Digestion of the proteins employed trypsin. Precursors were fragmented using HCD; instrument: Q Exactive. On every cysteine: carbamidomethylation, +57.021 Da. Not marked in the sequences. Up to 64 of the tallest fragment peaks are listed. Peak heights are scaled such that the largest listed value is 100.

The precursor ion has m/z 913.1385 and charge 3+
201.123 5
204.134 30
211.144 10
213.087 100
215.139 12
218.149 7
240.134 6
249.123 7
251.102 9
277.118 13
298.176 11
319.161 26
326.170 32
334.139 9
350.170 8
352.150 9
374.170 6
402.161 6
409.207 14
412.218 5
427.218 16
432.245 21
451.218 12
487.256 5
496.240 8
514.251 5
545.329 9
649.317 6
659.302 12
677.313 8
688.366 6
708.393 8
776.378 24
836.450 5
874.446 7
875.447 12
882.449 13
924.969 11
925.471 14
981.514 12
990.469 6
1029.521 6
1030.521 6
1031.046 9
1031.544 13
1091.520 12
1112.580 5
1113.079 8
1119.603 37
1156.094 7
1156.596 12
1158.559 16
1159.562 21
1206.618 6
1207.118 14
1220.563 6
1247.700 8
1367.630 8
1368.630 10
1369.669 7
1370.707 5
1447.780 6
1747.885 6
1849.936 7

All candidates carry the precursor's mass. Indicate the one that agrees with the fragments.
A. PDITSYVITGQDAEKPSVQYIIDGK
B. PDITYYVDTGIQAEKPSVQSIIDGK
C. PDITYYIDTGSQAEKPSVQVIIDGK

(A)
The number of matched b and y ions is 23 for A, 9 for B and 9 for C.

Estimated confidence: very high
Fragment assignments: 204.134 y2 | 319.161 y3 | 432.245 y4 | 545.329 y5 | 708.393 y6 | 836.450 y7 | 1119.603 y10 | 1247.700 y11 | 1447.780 y13 | 1747.885 y16 | 874.446 y16++ | 924.969 y17++ | 981.514 y18++ | 1031.046 y19++ | 1112.580 y20++ | 1156.094 y21++ | 1206.618 y22++ | 213.087 b2 | 326.170 b3 | 427.218 b4 | 514.251 b5 | 677.313 b6 | 776.378 b7 | 409.207 b4-H2O | 496.240 b5-H2O | 659.302 b6-H2O | 1029.521 b10-H2O | 1158.559 b11-NH3 | 298.176 a3 | 649.317 a6 | 215.139 internal IT | 251.102 internal SY | 334.139 internal TSY-H2O | 350.170 internal SYV | 352.150 internal TSY | 402.161 internal TGQD | 412.218 internal PSVQ | 451.218 internal TSYV | 688.366 internal PSVQYI | 925.471 y17++ isotope | 1030.521 b10-H2O isotope | 1031.544 y19++ isotope | 1113.079 y20++ isotope | 1156.596 y21++ isotope | 1159.562 b11-NH3 isotope | 1207.118 y22++ isotope